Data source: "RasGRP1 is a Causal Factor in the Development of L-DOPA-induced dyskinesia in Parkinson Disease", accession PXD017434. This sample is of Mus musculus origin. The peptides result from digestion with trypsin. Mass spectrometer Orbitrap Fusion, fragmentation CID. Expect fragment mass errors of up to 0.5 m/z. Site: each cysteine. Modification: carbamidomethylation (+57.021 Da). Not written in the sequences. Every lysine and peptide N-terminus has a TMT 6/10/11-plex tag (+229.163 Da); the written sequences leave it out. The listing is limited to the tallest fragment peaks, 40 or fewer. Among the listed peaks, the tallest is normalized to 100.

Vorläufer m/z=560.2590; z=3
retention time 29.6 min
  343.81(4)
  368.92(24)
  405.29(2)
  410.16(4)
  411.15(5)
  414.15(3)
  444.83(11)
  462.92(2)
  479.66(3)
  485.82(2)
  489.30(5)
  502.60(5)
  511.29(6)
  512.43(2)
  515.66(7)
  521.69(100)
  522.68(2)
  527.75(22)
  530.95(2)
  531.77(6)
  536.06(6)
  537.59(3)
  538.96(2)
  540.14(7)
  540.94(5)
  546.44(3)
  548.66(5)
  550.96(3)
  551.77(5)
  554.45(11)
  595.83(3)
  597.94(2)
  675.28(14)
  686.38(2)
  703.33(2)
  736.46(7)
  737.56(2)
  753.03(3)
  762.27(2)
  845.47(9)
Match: SGDGEST(+79.97)PVEHVR
Assignment confidence: 95%
Formula: C63[13C]4H109N19[15N]O28P
Monoisotopic mass: 1677.7562 Da
Precursor error: -0.6 ppm
Explained intensity: 67%
Cleavages seen: 7 of 12
Source protein: Cytoplasmic FMR1-interacting protein 1 (Cyfip1, Q7TMB8)
Precursor neutral mass: 1677.755 Da
Ions assigned: 368.92 (y6++) | 411.15 (y3) | 489.30 (b3) | 521.69 (b9-H3PO4++) | 527.75 (p-H3PO4+++) | 554.45 (p-H2O+++) | 595.83 (y10++) | 675.28 (b5) | 703.33 (b11++) | 736.46 (y6) | 737.56 (y6 13C) | 753.03 (b12++) | 762.27 (b6) | 845.47 (b7-H3PO4)